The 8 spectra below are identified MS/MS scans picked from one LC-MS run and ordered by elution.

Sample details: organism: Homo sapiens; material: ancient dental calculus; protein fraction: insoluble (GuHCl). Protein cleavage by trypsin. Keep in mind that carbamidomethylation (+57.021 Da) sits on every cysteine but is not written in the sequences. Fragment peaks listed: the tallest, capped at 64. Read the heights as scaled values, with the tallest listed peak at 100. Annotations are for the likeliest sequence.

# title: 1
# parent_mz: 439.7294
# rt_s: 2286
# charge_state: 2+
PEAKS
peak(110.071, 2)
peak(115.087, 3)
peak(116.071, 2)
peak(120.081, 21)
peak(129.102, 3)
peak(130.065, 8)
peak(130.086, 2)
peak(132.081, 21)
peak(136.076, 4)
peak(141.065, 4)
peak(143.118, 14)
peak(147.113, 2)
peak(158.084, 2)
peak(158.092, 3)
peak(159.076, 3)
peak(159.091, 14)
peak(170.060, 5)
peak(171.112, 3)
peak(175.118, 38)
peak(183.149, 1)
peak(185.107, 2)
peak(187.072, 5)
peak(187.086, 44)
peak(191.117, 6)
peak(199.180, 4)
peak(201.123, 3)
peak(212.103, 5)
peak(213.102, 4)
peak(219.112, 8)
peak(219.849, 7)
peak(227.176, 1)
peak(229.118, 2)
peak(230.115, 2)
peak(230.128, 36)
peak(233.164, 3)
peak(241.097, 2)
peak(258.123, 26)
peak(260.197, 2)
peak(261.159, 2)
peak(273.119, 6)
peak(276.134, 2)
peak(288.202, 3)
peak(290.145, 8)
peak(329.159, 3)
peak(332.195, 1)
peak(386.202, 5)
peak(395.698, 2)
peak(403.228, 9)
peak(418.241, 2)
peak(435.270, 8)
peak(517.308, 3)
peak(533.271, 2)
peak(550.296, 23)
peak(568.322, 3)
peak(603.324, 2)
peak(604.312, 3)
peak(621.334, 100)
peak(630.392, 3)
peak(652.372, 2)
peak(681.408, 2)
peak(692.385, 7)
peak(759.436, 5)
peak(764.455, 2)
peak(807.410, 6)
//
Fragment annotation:
175.118  y1
290.145  y2
403.228  y3
550.296  y4
621.334  y5
807.410  y6
258.123  b2
329.159  b3
158.092  y1-NH3
273.119  y2-NH3
386.202  y3-NH3
533.271  y4-NH3
603.324  y5-H2O
604.312  y5-NH3
395.698  y6-NH3²⁺
230.128  a2
191.117  int AF-CO
201.123  int LD-CO
219.112  int AF
229.118  int LD
233.164  int FL-CO
261.159  int FL
332.195  int AFL
120.081  F immonium
159.091  W immonium
Putative peptide: AWAFLDR, probability 99%
Calculated monoisotopic mass: 877.4446 Da
Matched intensity: 62%
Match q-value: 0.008
Order not shown by the fragments: none
Looks chimeric with: GLFAGIEIVKDR, charge 3, m/z 439.92; its peaks: b2 171.112, y3 418.241, y4 517.308, y5 630.392, y6 759.436

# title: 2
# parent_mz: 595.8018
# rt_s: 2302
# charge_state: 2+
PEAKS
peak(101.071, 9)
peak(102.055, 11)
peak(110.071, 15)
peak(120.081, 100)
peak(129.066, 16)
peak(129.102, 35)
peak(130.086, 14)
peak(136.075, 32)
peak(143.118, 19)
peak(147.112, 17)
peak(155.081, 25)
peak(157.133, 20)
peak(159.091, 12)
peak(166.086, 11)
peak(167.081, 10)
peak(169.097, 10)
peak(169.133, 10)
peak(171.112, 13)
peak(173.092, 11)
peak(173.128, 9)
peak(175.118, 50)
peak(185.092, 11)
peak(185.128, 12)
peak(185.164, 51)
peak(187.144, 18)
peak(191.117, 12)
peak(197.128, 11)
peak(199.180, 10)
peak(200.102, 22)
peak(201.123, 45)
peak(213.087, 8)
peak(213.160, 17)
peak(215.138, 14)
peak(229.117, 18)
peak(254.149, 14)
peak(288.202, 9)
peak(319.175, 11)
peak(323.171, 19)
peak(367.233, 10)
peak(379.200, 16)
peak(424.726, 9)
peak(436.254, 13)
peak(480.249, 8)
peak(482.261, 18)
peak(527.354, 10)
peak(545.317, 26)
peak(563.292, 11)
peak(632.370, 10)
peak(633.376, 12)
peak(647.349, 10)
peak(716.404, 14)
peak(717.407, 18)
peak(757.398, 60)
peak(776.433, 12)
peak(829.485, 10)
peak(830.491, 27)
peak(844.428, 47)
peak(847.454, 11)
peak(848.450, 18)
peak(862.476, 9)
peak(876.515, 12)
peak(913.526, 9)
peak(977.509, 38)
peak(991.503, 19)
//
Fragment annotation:
175.118  y1
545.317  y4
757.398  y6
379.200  y6²⁺
844.428  y7
991.503  y8
129.066  b2
200.102  b3
101.071  a2
120.081  F immonium
159.091  W immonium
Putative peptide: AGAFSPDLAWR, probability 99%
Calculated monoisotopic mass: 1189.5880 Da
Matched intensity: 31%
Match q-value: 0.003
Order not shown by the fragments: A1-G2, P6-D7, L8-W10

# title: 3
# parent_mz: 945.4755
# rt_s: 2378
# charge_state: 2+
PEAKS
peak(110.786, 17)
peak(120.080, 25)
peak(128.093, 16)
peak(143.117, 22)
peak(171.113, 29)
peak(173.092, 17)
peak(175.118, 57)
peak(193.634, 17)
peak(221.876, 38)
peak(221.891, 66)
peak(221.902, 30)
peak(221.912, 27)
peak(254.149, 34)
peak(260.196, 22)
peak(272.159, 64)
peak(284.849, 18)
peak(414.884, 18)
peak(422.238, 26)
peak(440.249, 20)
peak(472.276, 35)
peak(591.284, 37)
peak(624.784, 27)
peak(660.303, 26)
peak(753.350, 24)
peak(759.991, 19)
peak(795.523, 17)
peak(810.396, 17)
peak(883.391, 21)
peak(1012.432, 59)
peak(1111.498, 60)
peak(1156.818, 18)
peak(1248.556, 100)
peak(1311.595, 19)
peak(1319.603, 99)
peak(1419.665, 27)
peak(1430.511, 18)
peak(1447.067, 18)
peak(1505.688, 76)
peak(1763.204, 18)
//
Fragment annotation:
175.118  y1
591.284  y4
883.391  y6
1012.432  y7
1111.498  y8
1248.556  y9
624.784  y9²⁺
1319.603  y10
660.303  y10²⁺
1505.688  y12
753.350  y12²⁺
171.113  b2
272.159  b3
472.276  b5
254.149  b3-H2O
143.117  a2
Putative peptide: GITISVAHVEYETWER, probability 99%
Calculated monoisotopic mass: 1888.9319 Da
Matched intensity: 59%
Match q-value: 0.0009
Order not shown by the fragments: G1-I2, Y11-E12, T13-E15

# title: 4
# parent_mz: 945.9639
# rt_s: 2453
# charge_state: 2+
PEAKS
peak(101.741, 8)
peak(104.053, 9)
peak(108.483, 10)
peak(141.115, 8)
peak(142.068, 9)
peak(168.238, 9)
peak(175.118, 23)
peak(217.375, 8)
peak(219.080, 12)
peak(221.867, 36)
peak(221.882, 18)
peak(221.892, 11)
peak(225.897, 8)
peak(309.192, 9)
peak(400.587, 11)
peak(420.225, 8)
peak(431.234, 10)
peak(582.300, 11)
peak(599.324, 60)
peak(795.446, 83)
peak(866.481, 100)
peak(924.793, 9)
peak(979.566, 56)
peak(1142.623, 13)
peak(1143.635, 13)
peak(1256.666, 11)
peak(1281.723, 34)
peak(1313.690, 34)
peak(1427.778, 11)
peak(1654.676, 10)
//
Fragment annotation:
175.118  y1
431.234  y3
599.324  y5
795.446  y7
866.481  y8
979.566  y9
1142.623  y10
1256.666  y11
1313.690  y12
219.080  b2
582.300  y5-NH3
104.053  M immonium
1143.635  y10 iso1
Putative peptide: MSDMLGNYIAPVPAQQR, probability 99%
Calculated monoisotopic mass: 1889.9128 Da
Matched intensity: 67%
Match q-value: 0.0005
Order not shown by the fragments: M1-S2, D3-L5, P11-V12, P13-A14

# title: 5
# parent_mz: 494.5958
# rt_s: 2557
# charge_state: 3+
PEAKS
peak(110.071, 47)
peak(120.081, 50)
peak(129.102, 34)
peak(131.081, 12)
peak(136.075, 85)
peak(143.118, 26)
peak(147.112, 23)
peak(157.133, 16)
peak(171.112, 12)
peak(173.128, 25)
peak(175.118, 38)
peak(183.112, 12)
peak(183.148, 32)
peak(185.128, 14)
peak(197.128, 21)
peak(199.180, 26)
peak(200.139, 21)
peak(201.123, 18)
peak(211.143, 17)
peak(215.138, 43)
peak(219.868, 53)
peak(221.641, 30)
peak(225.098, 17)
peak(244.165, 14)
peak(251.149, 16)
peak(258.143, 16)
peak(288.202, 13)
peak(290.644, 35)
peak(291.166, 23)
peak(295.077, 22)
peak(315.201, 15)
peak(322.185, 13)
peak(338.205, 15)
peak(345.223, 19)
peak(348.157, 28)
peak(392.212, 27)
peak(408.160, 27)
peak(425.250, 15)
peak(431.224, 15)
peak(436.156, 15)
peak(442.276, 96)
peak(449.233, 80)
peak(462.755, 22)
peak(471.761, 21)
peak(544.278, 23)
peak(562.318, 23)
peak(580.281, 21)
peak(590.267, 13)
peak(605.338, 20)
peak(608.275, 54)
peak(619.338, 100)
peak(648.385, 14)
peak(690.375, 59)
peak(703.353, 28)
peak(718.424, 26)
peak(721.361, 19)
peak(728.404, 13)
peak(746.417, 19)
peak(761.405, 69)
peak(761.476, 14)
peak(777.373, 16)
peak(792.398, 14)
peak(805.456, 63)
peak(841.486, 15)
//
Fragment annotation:
147.112  y1
291.166  y3
392.212  y4
449.233  y5
562.318  y6
619.338  y7
690.375  y8
201.123  b2
348.157  b3
608.275  b5
721.361  b6
792.398  b7
129.102  y1-H2O
431.224  y5-H2O
183.112  b2-H2O
544.278  b5-CH4SO
590.267  b5-H2O
703.353  b6-H2O
173.128  a2
580.281  a5
408.160  int IM[+15.9949]M[+15.9949]
Putative peptide: SIM[+15.9949]M[+15.9949]ILAAGLGTGSK, probability 99%
Calculated monoisotopic mass: 1480.7629 Da
Matched intensity: 36%
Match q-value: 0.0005
Order not shown by the fragments: S1-I2, M4-I5, G13-S14

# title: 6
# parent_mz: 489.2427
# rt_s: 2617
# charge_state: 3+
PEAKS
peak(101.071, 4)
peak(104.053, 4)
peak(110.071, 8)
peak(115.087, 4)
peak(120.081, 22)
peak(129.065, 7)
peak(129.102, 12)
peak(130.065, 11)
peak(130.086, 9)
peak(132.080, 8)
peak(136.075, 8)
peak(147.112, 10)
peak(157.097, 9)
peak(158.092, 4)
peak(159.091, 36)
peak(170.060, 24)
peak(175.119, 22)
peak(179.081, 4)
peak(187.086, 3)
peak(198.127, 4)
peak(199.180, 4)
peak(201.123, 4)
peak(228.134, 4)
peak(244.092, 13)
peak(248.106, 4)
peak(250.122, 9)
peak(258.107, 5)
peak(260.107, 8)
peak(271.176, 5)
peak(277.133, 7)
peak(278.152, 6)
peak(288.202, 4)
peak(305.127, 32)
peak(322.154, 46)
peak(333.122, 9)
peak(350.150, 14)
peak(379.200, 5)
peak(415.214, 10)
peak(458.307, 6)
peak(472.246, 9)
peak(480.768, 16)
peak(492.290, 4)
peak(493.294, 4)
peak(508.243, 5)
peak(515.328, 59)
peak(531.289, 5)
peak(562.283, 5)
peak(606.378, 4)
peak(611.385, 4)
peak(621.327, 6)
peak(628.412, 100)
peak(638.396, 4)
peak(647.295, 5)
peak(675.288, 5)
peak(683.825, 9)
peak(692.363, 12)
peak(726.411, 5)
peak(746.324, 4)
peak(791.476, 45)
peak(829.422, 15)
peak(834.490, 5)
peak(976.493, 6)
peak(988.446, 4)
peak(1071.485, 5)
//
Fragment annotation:
147.112  y1
278.152  y2
379.200  y3
508.243  y4
621.327  y5
692.363  y6
829.422  y7
415.214  y7²⁺
976.493  y8
562.283  y9²⁺
683.825  y12²⁺
157.097  b2
228.134  b3
130.086  y1-NH3
129.102  a2
244.092  int GAD
104.053  M immonium
110.071  H immonium
120.081  F immonium
Putative peptide: VGADFFHAIETMK, probability 99%
Calculated monoisotopic mass: 1464.7071 Da
Matched intensity: 23%
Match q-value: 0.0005
Order not shown by the fragments: none

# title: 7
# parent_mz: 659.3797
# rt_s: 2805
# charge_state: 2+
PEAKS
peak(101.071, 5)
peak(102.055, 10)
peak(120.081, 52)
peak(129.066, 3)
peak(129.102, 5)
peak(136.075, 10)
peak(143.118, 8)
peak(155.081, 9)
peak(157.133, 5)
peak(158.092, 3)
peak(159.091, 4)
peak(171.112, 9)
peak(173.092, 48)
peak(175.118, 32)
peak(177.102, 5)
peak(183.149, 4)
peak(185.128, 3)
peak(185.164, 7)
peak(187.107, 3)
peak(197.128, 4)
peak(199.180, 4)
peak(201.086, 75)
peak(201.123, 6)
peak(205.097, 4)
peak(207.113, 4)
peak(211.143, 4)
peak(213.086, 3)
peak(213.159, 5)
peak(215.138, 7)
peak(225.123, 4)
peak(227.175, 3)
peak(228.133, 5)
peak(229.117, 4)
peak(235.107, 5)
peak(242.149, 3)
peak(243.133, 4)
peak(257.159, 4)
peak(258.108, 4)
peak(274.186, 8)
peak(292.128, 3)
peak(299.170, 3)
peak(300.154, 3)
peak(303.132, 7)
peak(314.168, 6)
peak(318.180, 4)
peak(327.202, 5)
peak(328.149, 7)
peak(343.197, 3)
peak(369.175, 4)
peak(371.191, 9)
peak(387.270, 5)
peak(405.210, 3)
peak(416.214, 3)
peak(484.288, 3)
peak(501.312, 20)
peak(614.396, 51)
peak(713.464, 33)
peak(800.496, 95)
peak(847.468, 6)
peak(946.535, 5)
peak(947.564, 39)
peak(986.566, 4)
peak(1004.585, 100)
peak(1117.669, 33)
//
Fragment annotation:
175.118  y1
274.186  y2
387.270  y3
501.312  y4
614.396  y5
713.464  y6
800.496  y7
947.564  y8
1004.585  y9
1117.669  y10
201.086  b2
314.168  b3
371.191  b4
158.092  y1-NH3
257.159  y2-NH3
484.288  y4-NH3
986.566  y9-H2O
173.092  a2
343.197  a4
143.118  int LG-CO
171.112  int LG
177.102  int GF-CO
185.164  int VI-CO
187.107  int SV
205.097  int GF
207.113  int FS-CO
213.159  int VI
215.138  int EL-CO
225.123  int EL-H2O
228.133  int IN
235.107  int FS
243.133  int EL
292.128  int GFS
300.154  int ELG
318.180  int LGF
327.202  int VIN
405.210  int LGFS
102.055  E immonium
120.081  F immonium
Putative peptide: AELGFSVINLVR, probability 99%
Calculated monoisotopic mass: 1316.7452 Da
Matched intensity: 86%
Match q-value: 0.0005
Order not shown by the fragments: A1-E2

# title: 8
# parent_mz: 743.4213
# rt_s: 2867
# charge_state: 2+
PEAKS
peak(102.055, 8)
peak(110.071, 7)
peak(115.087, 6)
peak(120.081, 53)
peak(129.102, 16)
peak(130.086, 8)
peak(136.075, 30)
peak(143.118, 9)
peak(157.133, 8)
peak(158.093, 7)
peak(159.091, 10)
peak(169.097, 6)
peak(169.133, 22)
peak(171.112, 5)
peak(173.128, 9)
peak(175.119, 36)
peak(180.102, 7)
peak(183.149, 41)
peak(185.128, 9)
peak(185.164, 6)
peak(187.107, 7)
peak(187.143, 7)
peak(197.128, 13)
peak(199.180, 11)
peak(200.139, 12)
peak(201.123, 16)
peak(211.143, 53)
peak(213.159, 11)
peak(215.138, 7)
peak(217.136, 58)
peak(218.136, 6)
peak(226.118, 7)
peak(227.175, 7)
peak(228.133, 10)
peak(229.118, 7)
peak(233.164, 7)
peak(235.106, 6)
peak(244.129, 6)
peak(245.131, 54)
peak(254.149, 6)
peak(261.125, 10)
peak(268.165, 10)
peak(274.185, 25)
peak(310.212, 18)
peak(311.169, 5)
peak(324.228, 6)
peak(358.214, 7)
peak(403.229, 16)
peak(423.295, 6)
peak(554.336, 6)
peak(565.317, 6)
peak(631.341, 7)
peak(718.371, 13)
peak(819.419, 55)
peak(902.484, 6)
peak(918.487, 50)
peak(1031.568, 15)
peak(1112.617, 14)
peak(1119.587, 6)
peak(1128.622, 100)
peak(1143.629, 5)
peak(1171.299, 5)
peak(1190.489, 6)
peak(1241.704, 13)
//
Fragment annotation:
175.119  y1
274.185  y2
403.229  y3
631.341  y5
718.371  y6
819.419  y7
918.487  y8
1031.568  y9
1128.622  y10
1241.704  y11
245.131  b2
358.214  b3
158.093  y1-NH3
217.136  a2
173.128  int VT-CO
183.149  int LP-CO
185.164  int LV-CO
201.123  int VT
211.143  int LP
213.159  int LV
229.118  int LD
310.212  int PLV
324.228  int LPL
423.295  int LPLV
102.055  E immonium
Putative peptide: IMLPLVTSLDEVR, probability 99%
Calculated monoisotopic mass: 1484.8273 Da
Matched intensity: 62%
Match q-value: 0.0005
Order not shown by the fragments: I1-M2, L9-D10